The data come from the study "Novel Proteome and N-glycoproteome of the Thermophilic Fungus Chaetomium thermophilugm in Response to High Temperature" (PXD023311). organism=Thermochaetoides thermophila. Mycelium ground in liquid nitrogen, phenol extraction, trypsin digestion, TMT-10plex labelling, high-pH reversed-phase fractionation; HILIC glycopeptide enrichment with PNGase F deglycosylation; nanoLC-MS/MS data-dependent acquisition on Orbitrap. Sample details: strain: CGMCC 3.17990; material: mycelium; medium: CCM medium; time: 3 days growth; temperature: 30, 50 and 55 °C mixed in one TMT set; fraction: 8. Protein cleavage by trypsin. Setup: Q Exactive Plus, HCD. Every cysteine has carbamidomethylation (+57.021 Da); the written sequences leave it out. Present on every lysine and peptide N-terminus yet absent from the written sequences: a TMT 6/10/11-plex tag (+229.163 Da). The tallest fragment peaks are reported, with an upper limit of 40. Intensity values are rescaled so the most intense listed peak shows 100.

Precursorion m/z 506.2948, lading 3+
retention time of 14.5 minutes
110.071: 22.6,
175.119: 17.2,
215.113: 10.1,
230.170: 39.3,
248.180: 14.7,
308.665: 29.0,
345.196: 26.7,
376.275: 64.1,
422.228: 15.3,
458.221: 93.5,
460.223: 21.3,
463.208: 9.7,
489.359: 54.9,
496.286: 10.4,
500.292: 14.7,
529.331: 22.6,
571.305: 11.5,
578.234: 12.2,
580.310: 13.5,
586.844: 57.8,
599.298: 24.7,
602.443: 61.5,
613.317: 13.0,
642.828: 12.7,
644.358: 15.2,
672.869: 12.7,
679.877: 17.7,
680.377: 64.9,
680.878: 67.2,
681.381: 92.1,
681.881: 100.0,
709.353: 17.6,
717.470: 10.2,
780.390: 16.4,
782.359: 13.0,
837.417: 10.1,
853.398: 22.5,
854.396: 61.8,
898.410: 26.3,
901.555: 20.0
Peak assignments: y1 376.275; y2 489.359; y3 602.443; y4 717.470; y6 901.555; y7++ 529.331; y8++ 586.844; b1 345.196; b2 460.223; b3++ 308.665; b6++ 458.221; b8++ 571.305; b3-NH3 599.298; b6-NH3 898.410; precursor-H2O+++ 500.292; tag ion 230.170
Rank 1: DDRPSDIIK
Conf.: almost certain
Mods: only the fixed ones | Monoisotopic mass: 1515.8663 Da | Backbone bonds with an ion: 7 of 8 | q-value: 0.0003 | Species: Chaetomium thermophilum | Measured neutral mass: 1515.863 Da